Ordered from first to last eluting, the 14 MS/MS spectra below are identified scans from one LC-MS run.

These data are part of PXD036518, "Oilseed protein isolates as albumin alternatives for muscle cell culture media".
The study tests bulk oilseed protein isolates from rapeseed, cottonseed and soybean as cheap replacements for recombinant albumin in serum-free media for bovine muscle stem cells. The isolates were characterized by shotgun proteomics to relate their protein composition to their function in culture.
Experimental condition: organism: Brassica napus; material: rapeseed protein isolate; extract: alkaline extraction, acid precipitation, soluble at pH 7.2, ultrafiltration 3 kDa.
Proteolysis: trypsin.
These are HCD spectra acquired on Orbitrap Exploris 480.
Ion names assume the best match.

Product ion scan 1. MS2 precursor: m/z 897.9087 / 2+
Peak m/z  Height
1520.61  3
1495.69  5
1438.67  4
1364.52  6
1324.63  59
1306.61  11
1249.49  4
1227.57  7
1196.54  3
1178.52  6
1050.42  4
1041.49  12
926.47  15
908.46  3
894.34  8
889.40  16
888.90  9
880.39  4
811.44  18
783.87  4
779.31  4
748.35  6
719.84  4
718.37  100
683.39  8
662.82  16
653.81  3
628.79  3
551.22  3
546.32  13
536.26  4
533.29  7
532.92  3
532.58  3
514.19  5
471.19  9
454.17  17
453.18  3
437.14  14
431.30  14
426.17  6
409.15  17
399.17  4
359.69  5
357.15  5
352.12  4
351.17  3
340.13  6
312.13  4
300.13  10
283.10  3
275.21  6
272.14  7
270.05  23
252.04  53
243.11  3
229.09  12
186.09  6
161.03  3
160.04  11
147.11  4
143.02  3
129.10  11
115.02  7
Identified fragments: y1 +K = 147.11, y2 +K = 275.21, y4 +GV = 431.30, y5 +D = 546.32, y6 +H = 683.39, y8 +GA = 811.44, y9 +D = 926.47, y10 +D = 1041.49, y11 +W = 1227.57, y12 +P = 1324.63, y12^2+ = 662.82, y13 +N = 1438.67, y13^2+ = 719.84, y14 +G = 1495.69, y14^2+ = 748.35, y15^2+ +A = 783.87, b3 +GGN = 229.09, b4 +A = 300.13, b5 +G = 357.15, b6 +N = 471.19, b13 = 1249.49, b14 +D = 1364.52, b16 +GV = 1520.61, y1-H2O = 129.10, y9-H2O = 908.46, y12-H2O = 1306.61, y12-H2O^2+ = 653.81, b4-NH3 = 283.10, b5-NH3 = 340.13, b6-H2O = 453.18, b6-NH3 = 454.17, b7-NH3 = 551.22, a4 = 272.14, prec-H2O^2+ = 888.90, prec-NH3^2+ = 889.40, int. NA = 186.09, int. GNA = 243.11, int. PWD = 399.17, int. PWDD = 514.19
Suggested sequence: GGNAGNPWDDGAHDGVKK
Probability correct: 0.99
Other possibilities: none
Modifications: none; Elemental formula: C75H111N25O27; Precursor mass error: -2.9 ppm; Intensity explained: 54%; Bond coverage: 13 of 17

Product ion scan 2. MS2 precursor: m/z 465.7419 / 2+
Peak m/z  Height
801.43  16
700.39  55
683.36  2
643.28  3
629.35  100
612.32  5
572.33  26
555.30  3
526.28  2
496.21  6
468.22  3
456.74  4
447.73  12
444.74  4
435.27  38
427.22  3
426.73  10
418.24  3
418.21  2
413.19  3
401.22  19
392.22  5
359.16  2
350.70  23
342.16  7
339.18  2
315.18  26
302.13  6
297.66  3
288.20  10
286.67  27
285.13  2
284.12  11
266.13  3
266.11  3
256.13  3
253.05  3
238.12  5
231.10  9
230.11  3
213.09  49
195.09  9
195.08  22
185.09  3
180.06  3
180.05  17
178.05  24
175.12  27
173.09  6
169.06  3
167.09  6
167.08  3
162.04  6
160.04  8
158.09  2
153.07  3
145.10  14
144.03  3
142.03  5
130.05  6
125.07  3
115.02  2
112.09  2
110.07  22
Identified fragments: y1 +R = 175.12, y2 +I = 288.20, y3 +F = 435.27, y4 +H = 572.33, y4^2+ = 286.67, y5 +G = 629.35, y5^2+ = 315.18, y6 +A = 700.39, y6^2+ = 350.70, y7 +T = 801.43, y7^2+ = 401.22, b1 +[Acetyl]-S = 130.05, b2 +T = 231.10, b3 +A = 302.13, b4 +G = 359.16, b5 +H = 496.21, b6 +F = 643.28, y1-NH3 = 158.09, y3-NH3 = 418.24, y4-NH3 = 555.30, y5-NH3 = 612.32, y6-NH3 = 683.36, y7-H2O^2+ = 392.22, b2-H2O = 213.09, b3-H2O = 284.12, a5 = 468.22, prec-H2O^2+ = 456.74, int. TA-CO = 145.10, int. GH-CO = 167.09, int. TA = 173.09, int. GH = 195.09, int. TAG = 230.11, int. AGH = 266.13, int. HF = 285.13, int. GHF = 342.16, int. AGHF = 413.19, immonium H = 110.07, immonium R-NH3 = 112.09
Suggested sequence: [Acetyl]-STAGHFIR
Probability correct: 0.99
Other possibilities: none
Modifications: acetylation on the N-terminus; Elemental formula: C41H63N13O12; Precursor mass error: -2.9 ppm; Intensity explained: 78%; Bond coverage: 7 of 7

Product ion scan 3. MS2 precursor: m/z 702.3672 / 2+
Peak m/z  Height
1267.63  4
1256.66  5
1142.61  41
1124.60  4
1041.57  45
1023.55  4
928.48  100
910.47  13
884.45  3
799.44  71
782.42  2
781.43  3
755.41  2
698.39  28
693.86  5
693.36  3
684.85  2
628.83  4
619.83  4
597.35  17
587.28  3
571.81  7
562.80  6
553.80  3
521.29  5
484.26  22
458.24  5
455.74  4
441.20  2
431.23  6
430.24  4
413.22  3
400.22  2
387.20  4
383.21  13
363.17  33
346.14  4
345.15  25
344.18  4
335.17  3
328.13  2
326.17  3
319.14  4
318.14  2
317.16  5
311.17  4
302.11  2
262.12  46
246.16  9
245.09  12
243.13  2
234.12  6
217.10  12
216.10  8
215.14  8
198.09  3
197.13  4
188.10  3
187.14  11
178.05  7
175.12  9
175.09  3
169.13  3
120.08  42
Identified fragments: y1 +R = 175.12, y2 +A = 246.16, y3 +H = 383.21, y4 +T = 484.26, y5 +L = 597.35, y6 +T = 698.39, y7 +T = 799.44, y7^2+ = 400.22, y8 +E = 928.48, y9 +L = 1041.57, y9^2+ = 521.29, y10 +T = 1142.61, y10^2+ = 571.81, y11 +N = 1256.66, y11^2+ = 628.83, b2 +FN = 262.12, b3 +T = 363.17, y7-H2O = 781.43, y7-NH3 = 782.42, y8-H2O = 910.47, y8-H2O^2+ = 455.74, y9-H2O = 1023.55, y10-H2O = 1124.60, y10-H2O^2+ = 562.80, y11-H2O^2+ = 619.83, b2-NH3 = 245.09, b3-H2O = 345.15, b3-NH3 = 346.14, b4-H2O = 458.24, b5-H2O = 587.28, a2 = 234.12, a3 = 335.17, prec-H2O^2+ = 693.36, prec-NH3^2+ = 693.86, int. TL-CO = 187.14, int. NT-CO = 188.10, int. TL-H2O = 197.13, int. NT-H2O = 198.09, int. TL = 215.14, int. NT = 216.10, int. LE = 243.13, int. TLE-H2O = 326.17, int. TLE = 344.18, immonium F = 120.08
Suggested sequence: FNTLETTLTHAR
Probability correct: 0.99
Other possibilities: none
Modifications: none; Elemental formula: C61H98N18O20; Precursor mass error: -0.4 ppm; Intensity explained: 89%; Bond coverage: 11 of 11

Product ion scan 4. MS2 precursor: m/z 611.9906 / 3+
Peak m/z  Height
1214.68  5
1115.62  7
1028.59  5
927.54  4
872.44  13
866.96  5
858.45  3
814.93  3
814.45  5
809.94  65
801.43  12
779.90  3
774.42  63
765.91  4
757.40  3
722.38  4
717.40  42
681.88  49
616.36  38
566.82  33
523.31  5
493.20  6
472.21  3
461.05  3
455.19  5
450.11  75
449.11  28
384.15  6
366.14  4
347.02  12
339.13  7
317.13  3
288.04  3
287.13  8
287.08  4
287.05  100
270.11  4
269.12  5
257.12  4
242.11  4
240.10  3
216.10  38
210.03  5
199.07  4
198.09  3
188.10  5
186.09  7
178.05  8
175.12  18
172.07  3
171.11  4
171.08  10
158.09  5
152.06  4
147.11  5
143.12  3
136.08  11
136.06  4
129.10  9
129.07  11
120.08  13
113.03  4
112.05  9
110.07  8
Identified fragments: y1 +R = 175.12, y10^2+ = 523.31, y11^2+ +S = 566.82, y12^2+ +V = 616.36, y13^2+ +M = 681.88, y14^2+ +A = 717.40, y15^2+ +N = 774.42, y16^2+ +A = 809.94, y17^2+ +N = 866.96, b2 +TN = 216.10, b3 +A = 287.13, b5 +NA = 472.21, y1-NH3 = 158.09, y8-NH3 = 814.45, y9-NH3 = 927.54, y10-NH3 = 1028.59, y11-NH3 = 1115.62, y12-NH3 = 1214.68, y15-NH3^2+ = 765.91, y16-NH3^2+ = 801.43, y17-NH3^2+ = 858.45, b2-H2O = 198.09, b2-NH3 = 199.07, b3-H2O = 269.12, b3-NH3 = 270.11, b4-NH3 = 384.15, b5-NH3 = 455.19, a2 = 188.10, int. AG = 129.07, int. NA = 186.09, int. ANA = 257.12, int. NAM = 317.13
Suggested sequence: TNANAMVSTLAGRTSALR
Probability correct: 0.99
Other possibilities: none
Modifications: none; Elemental formula: C74H132N26O26S; Precursor mass error: -1.5 ppm; Intensity explained: 56%; Bond coverage: 9 of 17

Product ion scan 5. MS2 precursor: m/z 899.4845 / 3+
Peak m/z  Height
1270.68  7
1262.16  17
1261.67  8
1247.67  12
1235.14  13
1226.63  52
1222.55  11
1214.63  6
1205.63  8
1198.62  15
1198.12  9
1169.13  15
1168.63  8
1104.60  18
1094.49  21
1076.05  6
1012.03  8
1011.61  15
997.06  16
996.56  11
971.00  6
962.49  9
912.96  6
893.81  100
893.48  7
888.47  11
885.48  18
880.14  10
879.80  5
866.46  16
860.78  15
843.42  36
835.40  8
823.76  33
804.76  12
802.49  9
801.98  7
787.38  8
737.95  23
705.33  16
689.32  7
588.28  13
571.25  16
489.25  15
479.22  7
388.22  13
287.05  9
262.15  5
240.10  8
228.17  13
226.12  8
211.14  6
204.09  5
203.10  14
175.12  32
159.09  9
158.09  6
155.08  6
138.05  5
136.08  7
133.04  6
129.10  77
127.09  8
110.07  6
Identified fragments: y1 +R = 175.12, y3 +QW = 489.25, y5 +SE = 705.33, y8 +PYE = 1094.49, y9 +Q = 1222.55, y13^2+ = 843.42, y15^2+ +VR = 971.00, y19^3+ = 804.76, y20^2+ +G = 1235.14, y20^3+ = 823.76, y21^3+ +K = 866.46, b2 +VK = 228.17, b9 = 1011.61, b13^2+ = 737.95, b14^2+ +Q = 801.98, b17^2+ +PYE = 996.56, b19^2+ +SE = 1104.60, b20^2+ +Q = 1168.63, b21^2+ +W = 1261.67, y1-NH3 = 158.09, y14-NH3^2+ = 912.96, y15-NH3^2+ = 962.49, y16-NH3^2+ = 1012.03, y17-NH3^2+ = 1076.05, y19-NH3^2+ = 1198.12, y20-NH3^2+ = 1226.63, b2-NH3 = 211.14, prec-H2O^3+ = 893.48, prec-NH3^3+ = 893.81, int. GP-CO = 127.09, int. GP = 155.08, int. QP = 226.12, immonium Y = 136.08, immonium W = 159.09, b14^2+ isotope = 802.49, b17^2+ isotope = 997.06, b20^2+ isotope = 1169.13, y19-NH3^2+ isotope = 1198.62, b21^2+ isotope = 1262.16
Suggested sequence: VKGPFQVVRPPLRQPYESEQWR
Probability correct: 0.90
Other possibilities: none
Modifications: none; Elemental formula: C124H190N36O32; Precursor mass error: -1.1 ppm; Intensity explained: 68%; Bond coverage: 11 of 21

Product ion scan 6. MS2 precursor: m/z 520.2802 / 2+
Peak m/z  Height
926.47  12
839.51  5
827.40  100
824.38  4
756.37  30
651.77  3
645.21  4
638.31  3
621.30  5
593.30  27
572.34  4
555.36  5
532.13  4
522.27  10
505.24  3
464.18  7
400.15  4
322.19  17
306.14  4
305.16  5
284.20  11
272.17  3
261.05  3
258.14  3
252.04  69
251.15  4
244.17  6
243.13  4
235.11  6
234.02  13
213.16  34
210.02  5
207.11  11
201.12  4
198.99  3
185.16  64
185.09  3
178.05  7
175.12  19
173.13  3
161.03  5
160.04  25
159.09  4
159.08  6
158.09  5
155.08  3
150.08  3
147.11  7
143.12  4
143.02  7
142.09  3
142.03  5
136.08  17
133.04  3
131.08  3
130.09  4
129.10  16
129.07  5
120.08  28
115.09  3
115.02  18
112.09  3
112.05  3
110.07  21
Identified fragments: y1 +R = 175.12, y2 +F = 322.19, y4 +AE = 522.27, y5 +A = 593.30, y6 +Y = 756.37, y7 +A = 827.40, y8 +V = 926.47, b2 +IV = 213.16, b3 +A = 284.20, y1-NH3 = 158.09, y2-NH3 = 305.16, y4-NH3 = 505.24, a2 = 185.16, int. AY-CO = 207.11, int. AY = 235.11, int. AYA = 306.14, immonium R-NH3 = 112.09, immonium F = 120.08, immonium Y = 136.08
Suggested sequence: IVAYAAEFR
Probability correct: 0.99
Other possibilities: none
Modifications: none; Elemental formula: C49H74N12O13; Precursor mass error: -3.8 ppm; Intensity explained: 55%; Bond coverage: 7 of 8

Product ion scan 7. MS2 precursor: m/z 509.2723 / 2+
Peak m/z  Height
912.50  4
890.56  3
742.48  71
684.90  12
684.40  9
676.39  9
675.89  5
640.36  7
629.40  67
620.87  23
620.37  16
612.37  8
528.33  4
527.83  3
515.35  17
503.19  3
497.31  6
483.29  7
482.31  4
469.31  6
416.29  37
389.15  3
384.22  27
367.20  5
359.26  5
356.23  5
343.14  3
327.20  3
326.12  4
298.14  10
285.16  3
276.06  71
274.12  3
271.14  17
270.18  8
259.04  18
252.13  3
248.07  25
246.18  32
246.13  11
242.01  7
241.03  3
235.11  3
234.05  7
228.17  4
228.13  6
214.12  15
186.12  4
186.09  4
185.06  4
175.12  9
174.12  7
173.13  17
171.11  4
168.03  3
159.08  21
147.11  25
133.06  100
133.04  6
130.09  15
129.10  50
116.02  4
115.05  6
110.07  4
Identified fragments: y1 +K = 147.11, y2 +V = 246.18, y3 +I = 359.26, y4 +G = 416.29, y5 +V = 515.35, y6 +N = 629.40, y7 +I = 742.48, b2 +DC[Carbamidomethyl] = 276.06, b3 +I = 389.15, b4 +N = 503.19, y1-H2O = 129.10, y1-NH3 = 130.09, y2-H2O = 228.17, y6-NH3 = 612.37, a2 = 248.07, int. GI = 171.11, int. NV-CO = 186.12, int. NV = 214.12, int. IN = 228.13, int. C[Carbamidomethyl]I-CO = 246.13, int. VGI = 270.18, int. NVG = 271.14, int. C[Carbamidomethyl]I = 274.12, int. INV = 327.20, int. INVG = 384.22, immonium C(cam) = 133.04
Suggested sequence: DC[Carbamidomethyl]INVGIVK
Probability correct: 0.99
Other possibilities: none
Modifications: carbamidomethylation on C2; Elemental formula: C43H76N12O14S; Precursor mass error: -2.4 ppm; Intensity explained: 60%; Bond coverage: 7 of 8

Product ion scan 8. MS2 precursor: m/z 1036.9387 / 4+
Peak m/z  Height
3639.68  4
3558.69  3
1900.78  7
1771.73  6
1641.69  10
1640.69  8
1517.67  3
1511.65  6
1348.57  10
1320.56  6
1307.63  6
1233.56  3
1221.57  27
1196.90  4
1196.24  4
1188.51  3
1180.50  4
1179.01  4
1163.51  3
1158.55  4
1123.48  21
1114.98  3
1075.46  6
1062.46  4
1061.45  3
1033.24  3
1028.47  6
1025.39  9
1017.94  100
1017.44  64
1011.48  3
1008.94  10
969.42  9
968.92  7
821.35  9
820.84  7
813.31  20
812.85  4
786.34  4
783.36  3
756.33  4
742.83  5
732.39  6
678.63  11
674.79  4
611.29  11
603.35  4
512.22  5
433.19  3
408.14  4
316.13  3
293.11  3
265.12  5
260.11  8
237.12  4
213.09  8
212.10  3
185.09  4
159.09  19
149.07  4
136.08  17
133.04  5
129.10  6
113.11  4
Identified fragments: y5 = 603.35, y6 +E = 732.39, y10 = 1221.57, y10^2+ = 611.29, y17^2+ = 968.92, y18^2+ +P = 1017.44, y18^3+ = 678.63, y20^2+ +PD = 1123.48, b2 +YT = 265.12, b10 = 1233.56, b11 +D = 1348.57, b11^2+ = 674.79, b12 +Y = 1511.65, b12^2+ = 756.33, b13 +E = 1640.69, b13^2+ = 820.84, b14 +M = 1771.73, y1-H2O = 129.10, y18-NH3^2+ = 1008.94, y20-NH3^2+ = 1114.98, y21-NH3^2+ = 1179.01, b3-H2O = 433.19, b20-NH3^2+ = 1180.50, a2 = 237.12, int. PD-CO = 185.09, int. PN = 212.10, int. PD = 213.09, int. MQ = 260.11, int. YE = 293.11, int. WE = 316.13, int. EDY = 408.14, int. PPAMD = 512.22, immonium Y = 136.08, immonium W = 159.09, b13^2+ isotope = 821.35, y17^2+ isotope = 969.42, y18^2+ isotope = 1017.94, b13 isotope = 1641.69
Suggested sequence: YTWEGPDRVEDYEMQPDPPAMDEGDPNYDEEQAKK
Probability correct: 0.90
Other possibilities: none
Modifications: none; Elemental formula: C178H254N44O67S2; Precursor mass error: -0.1 ppm; Intensity explained: 77%; Bond coverage: 12 of 34

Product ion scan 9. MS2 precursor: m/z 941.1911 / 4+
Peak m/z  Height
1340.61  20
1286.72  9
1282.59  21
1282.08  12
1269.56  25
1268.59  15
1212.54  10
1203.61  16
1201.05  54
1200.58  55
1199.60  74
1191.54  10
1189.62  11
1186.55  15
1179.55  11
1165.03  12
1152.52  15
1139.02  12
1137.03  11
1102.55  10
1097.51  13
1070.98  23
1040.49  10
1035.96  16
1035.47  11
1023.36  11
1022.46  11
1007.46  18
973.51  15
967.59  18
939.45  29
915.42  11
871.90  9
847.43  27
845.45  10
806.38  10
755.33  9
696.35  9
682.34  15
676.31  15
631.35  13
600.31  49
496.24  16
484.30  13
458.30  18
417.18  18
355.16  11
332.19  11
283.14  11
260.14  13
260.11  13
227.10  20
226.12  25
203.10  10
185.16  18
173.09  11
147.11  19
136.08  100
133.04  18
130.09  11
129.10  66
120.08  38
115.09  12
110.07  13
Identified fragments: y1 +K = 147.11, y3 +GQ = 332.19, y5 +WI = 631.35, y7 +VD = 845.45, y8 +Q = 973.51, y9 +E = 1102.55, y10 +P = 1199.60, y10^2+ = 600.31, b2 +MK = 260.14, b6 = 676.31, b20^2+ = 1165.03, b22^2+ +AY = 1282.08, y1-H2O = 129.10, y1-NH3 = 130.09, y16-H2O^2+ = 939.45, b21-H2O^2+ = 1191.54, int. PEQ = 355.16, int. PGFD = 417.18, immonium F = 120.08, immonium Y = 136.08, b22^2+ isotope = 1282.59
Suggested sequence: MKPGFDPSKGERPEFYFEEGAYPEQVDWIGQK
Probability correct: 0.90
Other possibilities: none
Modifications: none; Elemental formula: C173H245N41O52S; Precursor mass error: -4.1 ppm; Intensity explained: 44%; Bond coverage: 10 of 31

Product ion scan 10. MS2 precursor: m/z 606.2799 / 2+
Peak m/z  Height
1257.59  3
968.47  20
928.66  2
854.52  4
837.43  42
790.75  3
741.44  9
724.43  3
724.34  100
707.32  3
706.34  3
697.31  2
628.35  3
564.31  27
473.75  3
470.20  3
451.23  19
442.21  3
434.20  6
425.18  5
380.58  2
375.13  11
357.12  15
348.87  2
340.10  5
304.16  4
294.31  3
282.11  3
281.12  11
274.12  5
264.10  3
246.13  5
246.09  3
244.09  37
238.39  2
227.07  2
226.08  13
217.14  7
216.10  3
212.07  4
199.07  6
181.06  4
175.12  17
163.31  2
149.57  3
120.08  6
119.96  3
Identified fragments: y1 +R = 175.12, y2 +E = 304.16, y3 +F = 451.23, y4 +I = 564.31, y5 +C[Carbamidomethyl] = 724.34, y6 +I = 837.43, y7 +M = 968.47, b2 +EN = 244.09, b3 +M = 375.13, y3-NH3 = 434.20, y5-H2O = 706.34, y5-NH3 = 707.32, b2-H2O = 226.08, b2-NH3 = 227.07, b3-H2O = 357.12, b4-H2O = 470.20, a2 = 216.10, int. NM = 246.09, int. IC[Carbamidomethyl]-CO = 246.13, int. IC[Carbamidomethyl] = 274.12, immonium F = 120.08
Suggested sequence: ENMIC[Carbamidomethyl]IFER
Probability correct: 0.99
Other possibilities: none
Modifications: carbamidomethylation on C5; Elemental formula: C51H82N14O16S2; Precursor mass error: -1.8 ppm; Intensity explained: 78%; Bond coverage: 7 of 8

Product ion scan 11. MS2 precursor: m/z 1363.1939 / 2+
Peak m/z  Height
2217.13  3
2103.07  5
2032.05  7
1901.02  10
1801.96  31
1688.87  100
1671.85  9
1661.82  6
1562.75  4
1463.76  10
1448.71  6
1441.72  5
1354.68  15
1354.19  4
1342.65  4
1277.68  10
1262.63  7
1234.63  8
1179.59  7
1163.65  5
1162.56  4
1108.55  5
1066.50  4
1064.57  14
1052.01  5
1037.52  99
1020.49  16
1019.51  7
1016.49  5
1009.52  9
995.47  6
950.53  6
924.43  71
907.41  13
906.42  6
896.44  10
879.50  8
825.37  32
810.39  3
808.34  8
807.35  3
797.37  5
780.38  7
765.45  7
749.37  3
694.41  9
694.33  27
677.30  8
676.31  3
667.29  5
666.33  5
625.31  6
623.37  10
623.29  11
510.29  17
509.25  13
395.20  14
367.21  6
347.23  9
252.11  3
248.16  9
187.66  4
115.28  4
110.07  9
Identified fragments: y2 +TK = 248.16, y3 +V = 347.23, y4 +Y = 510.29, y5 +L = 623.37, y6 +A = 694.41, y7 +A = 765.45, y8 +N = 879.50, y9 +A = 950.53, y10 +N = 1064.57, y11 +V = 1163.65, y12 +N = 1277.68, y13 +W = 1463.76, y15 +PQ = 1688.87, y16 +L = 1801.96, y17 +V = 1901.02, y18 +M = 2032.05, y20 +NA = 2217.13, y22^2+ +HN = 1234.63, b4 = 395.20, b5 +N = 509.25, b6 +N = 623.29, b7 +A = 694.33, b8 +M = 825.37, b9 +V = 924.43, b10 +L = 1037.52, b12 +PQ = 1262.63, b13 +W = 1448.71, b14 +N = 1562.75, b15 +V = 1661.82, b19^2+ = 1016.49, b20^2+ +A = 1052.01, b21^2+ +L = 1108.55, y15-NH3 = 1671.85, b7-H2O = 676.31, b7-NH3 = 677.30, b8-H2O = 807.35, b8-NH3 = 808.34, b9-H2O = 906.42, b9-NH3 = 907.41, b10-H2O = 1019.51, b10-NH3 = 1020.49, a4 = 367.21, a7 = 666.33, a8 = 797.37, a9 = 896.44, a10 = 1009.52, prec-H2O^2+ = 1354.19, prec-NH3^2+ = 1354.68, int. HN = 252.11, int. PQWNV = 625.31, immonium H = 110.07
Suggested sequence: GSIHNNAMVLPQWNVNANAALYVTK
Probability correct: 0.99
Other possibilities: none
Modifications: none; Elemental formula: C121H189N35O35S; Precursor mass error: -2.7 ppm; Intensity explained: 92%; Bond coverage: 20 of 24

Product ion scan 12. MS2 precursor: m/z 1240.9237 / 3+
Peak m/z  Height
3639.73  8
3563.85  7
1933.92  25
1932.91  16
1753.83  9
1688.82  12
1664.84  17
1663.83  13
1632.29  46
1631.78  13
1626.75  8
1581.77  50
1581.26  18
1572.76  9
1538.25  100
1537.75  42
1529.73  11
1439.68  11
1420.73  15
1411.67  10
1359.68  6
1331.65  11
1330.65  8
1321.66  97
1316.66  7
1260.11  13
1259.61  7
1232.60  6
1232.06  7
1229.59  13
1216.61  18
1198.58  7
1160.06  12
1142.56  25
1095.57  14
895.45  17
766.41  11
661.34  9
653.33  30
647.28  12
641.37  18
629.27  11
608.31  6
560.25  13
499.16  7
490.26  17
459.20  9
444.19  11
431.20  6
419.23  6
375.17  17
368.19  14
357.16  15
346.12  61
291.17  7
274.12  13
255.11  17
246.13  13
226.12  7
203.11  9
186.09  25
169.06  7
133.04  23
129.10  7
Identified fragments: y3 +GSK = 291.17, y4 +Q = 419.23, y5 +A = 490.26, y6 +Y = 653.33, y7 +I = 766.41, y8 +E = 895.45, y10 +SI = 1095.57, y12 +PE = 1321.66, y12^2+ = 661.34, y13 +V = 1420.73, y15 +GW = 1663.83, y23^2+ = 1259.61, y26^2+ +C[Carbamidomethyl]SL = 1439.68, y28^2+ +PV = 1537.75, y29^2+ +S = 1581.26, y30^2+ +T = 1631.78, b2 +GQ = 186.09, b3 +C[Carbamidomethyl] = 346.12, b4 +L = 459.20, b5 +T = 560.25, b6 +S = 647.28, y1-H2O = 129.10, y29-NH3^2+ = 1572.76, b2-NH3 = 169.06, b6-H2O = 629.27, a4 = 431.20, int. C[Carbamidomethyl]L-CO = 246.13, int. C[Carbamidomethyl]L = 274.12, int. C[Carbamidomethyl]LT = 375.17, int. SPVC[Carbamidomethyl] = 444.19, immonium C(cam) = 133.04, y23^2+ isotope = 1260.11, y28^2+ isotope = 1538.25, y29^2+ isotope = 1581.77, y30^2+ isotope = 1632.29, y15 isotope = 1664.84
Suggested sequence: GQC[Carbamidomethyl]LTSPVC[Carbamidomethyl]SLSINRDGPDGWVPESIEIYAQGSK
Probability correct: 0.99
Other possibilities: none
Modifications: carbamidomethylation on C3 and carbamidomethylation on C9; Elemental formula: C159H250N44O55S2; Precursor mass error: -1.8 ppm; Intensity explained: 71%; Bond coverage: 17 of 33

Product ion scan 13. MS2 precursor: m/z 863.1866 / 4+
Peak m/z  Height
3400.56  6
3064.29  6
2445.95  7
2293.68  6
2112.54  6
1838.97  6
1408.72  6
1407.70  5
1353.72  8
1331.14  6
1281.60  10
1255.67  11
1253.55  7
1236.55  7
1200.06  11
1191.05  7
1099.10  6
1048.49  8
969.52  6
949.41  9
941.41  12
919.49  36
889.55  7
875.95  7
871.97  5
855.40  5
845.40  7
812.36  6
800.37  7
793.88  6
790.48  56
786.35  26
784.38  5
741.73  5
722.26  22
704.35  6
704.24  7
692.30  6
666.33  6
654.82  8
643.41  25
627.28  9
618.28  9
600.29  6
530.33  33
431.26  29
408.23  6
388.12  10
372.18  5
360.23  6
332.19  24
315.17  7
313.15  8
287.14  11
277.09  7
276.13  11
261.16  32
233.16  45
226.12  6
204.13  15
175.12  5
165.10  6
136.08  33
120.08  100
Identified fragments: y2 +GK = 204.13, y3 +Q = 332.19, y4 +V = 431.26, y5 +V = 530.33, y6 +L = 643.41, y7 +F = 790.48, y8 +V = 889.55, y12 = 1353.72, y16^2+ = 919.49, y19^2+ +FLV = 1099.10, b2 +FL = 261.16, b3 +F = 408.23, b6 +QEM[Oxidation] = 812.36, b7 +E = 941.41, b10 +PNT = 1253.55, y3-NH3 = 315.17, b20-NH3^2+ = 1191.05, a2 = 233.16, int. FQ = 276.13, int. EM[Oxidation] = 277.09, int. PNT = 313.15, int. FLV = 360.23, int. PHH = 372.18, int. PHHLD = 600.29, immonium F = 120.08, immonium Y = 136.08
Suggested sequence: FLFQEM[Oxidation]EPNTFLVPHHLDADYVFLVVQGK
Probability correct: 0.99
Other possibilities: none
Modifications: oxidation on M6; Elemental formula: C163H237N37O44S; Precursor mass error: +0.2 ppm; Intensity explained: 64%; Bond coverage: 14 of 28

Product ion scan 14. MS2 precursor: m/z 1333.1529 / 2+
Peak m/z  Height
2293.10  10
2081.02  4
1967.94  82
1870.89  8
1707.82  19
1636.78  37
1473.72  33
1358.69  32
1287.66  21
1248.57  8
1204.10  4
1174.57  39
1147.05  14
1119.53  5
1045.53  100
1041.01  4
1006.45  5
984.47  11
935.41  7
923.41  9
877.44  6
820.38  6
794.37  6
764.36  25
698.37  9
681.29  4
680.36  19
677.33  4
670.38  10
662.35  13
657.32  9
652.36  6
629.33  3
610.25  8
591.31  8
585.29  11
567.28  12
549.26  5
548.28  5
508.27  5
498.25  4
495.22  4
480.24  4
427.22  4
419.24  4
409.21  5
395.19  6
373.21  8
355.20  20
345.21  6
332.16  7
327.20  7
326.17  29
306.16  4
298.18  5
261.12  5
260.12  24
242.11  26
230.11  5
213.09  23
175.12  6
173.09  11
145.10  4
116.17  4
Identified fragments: y1 +R = 175.12, y2 +M = 306.16, y3 +I = 419.24, y4 +E = 548.28, y5 +E = 677.33, y6 +S = 764.36, y7 +I = 877.44, y9 +PA = 1045.53, y10 +E = 1174.57, y11 +L = 1287.66, y12 +A = 1358.69, y13 +D = 1473.72, y14 +Y = 1636.78, y15 +A = 1707.82, y16 +Y = 1870.89, y17 +P = 1967.94, y17^2+ = 984.47, y18 +L = 2081.02, y18^2+ = 1041.01, y20 +PD = 2293.10, y20^2+ = 1147.05, b2 +TA = 173.09, b3 +S = 260.12, b4 +L = 373.21, b6 +PD = 585.29, b7 +L = 698.37, b3-H2O = 242.11, b4-H2O = 355.20, b6-H2O = 567.28, b7-H2O = 680.36, a2 = 145.10, a4 = 345.21, a7 = 670.38, int. PD = 213.09, int. PY = 261.12, int. SLP = 298.18, int. LPD = 326.17, int. PYA = 332.16, int. PYAY = 495.22, int. PAISE = 498.25, int. PYAYD = 610.25, int. PDLPYA = 657.32, int. PYAYDA = 681.29
Suggested sequence: TASLPDLPYAYDALEPAISEEIMR
Probability correct: 0.99
Other possibilities: none
Modifications: none; Elemental formula: C119H185N27O40S; Precursor mass error: -3.0 ppm; Intensity explained: 85%; Bond coverage: 20 of 23